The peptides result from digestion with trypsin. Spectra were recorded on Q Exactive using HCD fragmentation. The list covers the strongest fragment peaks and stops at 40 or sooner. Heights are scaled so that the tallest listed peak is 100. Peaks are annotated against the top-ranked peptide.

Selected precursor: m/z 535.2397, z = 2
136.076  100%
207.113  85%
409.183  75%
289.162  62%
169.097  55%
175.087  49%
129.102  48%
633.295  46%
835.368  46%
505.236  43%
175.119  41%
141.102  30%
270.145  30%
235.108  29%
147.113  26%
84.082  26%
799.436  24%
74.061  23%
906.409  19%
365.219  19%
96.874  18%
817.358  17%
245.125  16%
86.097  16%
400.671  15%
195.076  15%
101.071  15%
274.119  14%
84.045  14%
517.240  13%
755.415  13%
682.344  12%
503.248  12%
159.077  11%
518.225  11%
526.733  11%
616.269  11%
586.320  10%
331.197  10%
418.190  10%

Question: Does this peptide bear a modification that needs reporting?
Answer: Yep: oxidation on W3.

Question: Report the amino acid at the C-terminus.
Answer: That is arginine (R).

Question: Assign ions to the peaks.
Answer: {"175.119": "y1 +R", "289.162": "y2 +N", "505.236": "y4 +TD", "633.295": "y5 +Q", "835.368": "y6 +W(+15.99)", "418.190": "y6²⁺", "906.409": "y7 +A", "235.108": "b2 +YA", "616.269": "y5-NH3", "817.358": "y6-H2O", "207.113": "a2", "409.183": "a3", "274.119": "internal AW(+15.99)", "74.061": "imm. T", "84.045": "imm. Q-NH3", "101.071": "imm. Q", "136.076": "imm. Y"}

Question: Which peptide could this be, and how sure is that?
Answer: YAW(+15.99)QTDNR
Confidence: good

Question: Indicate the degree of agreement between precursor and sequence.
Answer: Theoretical m/z = 535.2385, thus error = +2.2 ppm.